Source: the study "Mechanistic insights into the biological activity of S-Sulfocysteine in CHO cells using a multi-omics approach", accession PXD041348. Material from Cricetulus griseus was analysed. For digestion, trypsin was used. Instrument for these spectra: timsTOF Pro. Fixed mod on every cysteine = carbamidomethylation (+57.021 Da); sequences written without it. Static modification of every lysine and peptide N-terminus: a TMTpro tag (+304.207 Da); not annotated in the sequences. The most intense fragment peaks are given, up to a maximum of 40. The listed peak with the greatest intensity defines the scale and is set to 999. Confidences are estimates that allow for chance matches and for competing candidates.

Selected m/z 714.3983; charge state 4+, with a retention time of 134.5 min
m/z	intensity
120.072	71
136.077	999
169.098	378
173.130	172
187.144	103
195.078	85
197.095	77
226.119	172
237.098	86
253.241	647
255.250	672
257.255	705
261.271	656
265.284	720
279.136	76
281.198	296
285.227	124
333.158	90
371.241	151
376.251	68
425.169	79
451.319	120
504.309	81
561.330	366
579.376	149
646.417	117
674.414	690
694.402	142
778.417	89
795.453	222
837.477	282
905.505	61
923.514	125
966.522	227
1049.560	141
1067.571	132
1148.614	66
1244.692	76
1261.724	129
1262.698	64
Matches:
1) AQGLYETVNVTIPAGIQTDQK (prob. 99%)
PTMs: only the fixed ones
Bonds covered: 12 of 20
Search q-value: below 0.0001
Order not fixed by the main ion series: V8-I16
Ions assigned: 451.32 y1 | 579.38 y2 | 694.40 y3 | 795.45 y4 | 923.51 y5 | 376.25 b1 | 504.31 b2 | 561.33 b3 | 674.41 b4 | 837.48 b5 | 966.52 b6 | 1067.57 b7 | 778.42 y4-NH3 | 905.51 y5-H2O | 1244.69 y9-NH3 | 1049.56 b7-H2O | 1148.61 b8-H2O | 646.42 a4 | 169.10 int. PA | 226.12 int. PAG | 136.08 imm(Y)